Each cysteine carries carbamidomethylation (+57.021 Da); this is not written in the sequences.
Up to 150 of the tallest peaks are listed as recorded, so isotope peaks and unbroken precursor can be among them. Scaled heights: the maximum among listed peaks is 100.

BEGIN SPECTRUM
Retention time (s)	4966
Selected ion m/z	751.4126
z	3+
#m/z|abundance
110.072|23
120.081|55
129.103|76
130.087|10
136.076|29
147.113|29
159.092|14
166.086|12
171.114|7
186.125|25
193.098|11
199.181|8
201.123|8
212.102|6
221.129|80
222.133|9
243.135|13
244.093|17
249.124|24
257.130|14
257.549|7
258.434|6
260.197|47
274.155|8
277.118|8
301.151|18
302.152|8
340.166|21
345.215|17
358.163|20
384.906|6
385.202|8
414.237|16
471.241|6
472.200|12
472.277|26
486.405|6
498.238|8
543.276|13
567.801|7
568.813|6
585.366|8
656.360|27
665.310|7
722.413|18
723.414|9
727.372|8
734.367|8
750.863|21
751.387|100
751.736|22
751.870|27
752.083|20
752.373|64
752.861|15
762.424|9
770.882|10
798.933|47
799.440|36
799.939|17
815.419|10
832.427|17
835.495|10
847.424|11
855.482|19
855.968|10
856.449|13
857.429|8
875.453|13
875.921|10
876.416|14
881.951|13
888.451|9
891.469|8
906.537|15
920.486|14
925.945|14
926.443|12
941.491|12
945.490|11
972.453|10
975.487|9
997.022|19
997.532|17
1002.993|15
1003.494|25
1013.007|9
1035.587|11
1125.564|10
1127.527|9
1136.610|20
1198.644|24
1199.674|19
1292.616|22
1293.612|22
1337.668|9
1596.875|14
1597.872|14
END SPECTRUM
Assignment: GKDIELPSTIYEALHLPDIK
Confidence in the match: near certain
Molecular formula: C103H166N24O32
Calculated mass: 2251.2100 Da
Error: +2.6 ppm
Share of listed intensity explained: 38%
Bond coverage: 15 of 19
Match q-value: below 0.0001
Precursor neutral mass: 2251.216 Da
Fragment matches: imm(H) at 110.072 | y1-H2O at 129.103 | y1-NH3 at 130.087 | imm(Y) at 136.076 | y1 at 147.113 | b2 at 186.125 | y2 at 260.197 | b3 at 301.151 | b3 isotope at 302.152 | internal-DIE at 358.163 | b4 at 414.237 | b9 2+ at 471.241 | y4 at 472.277 | b5 at 543.276 | y5 at 585.366 | b6 at 656.360 | y6 at 722.413 | y6 isotope at 723.414 | y14 2+ at 798.933 | y14 2+ isotope at 799.440 | y14 2+ 2nd isotope at 799.939 | y7 at 835.495 | y15 2+ at 855.482 | y8 at 906.537 | b9 at 941.491 | b18 2+ at 997.022 | b18 2+ isotope at 997.532 | y9 at 1035.587 | y10 at 1198.644 | y14 at 1596.875 | y14 isotope at 1597.872

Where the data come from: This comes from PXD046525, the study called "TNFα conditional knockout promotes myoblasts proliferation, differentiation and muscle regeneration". Sampled organism(s): Mus musculus. Recorded for this sample: material: primary myoblasts; genotype: floxed control (Tnf flox); time: 2 days differentiation; extract: nuclear protein fraction. Protein cleavage by trypsin. Instrument: Orbitrap Exploris 480 (fragmentation by HCD).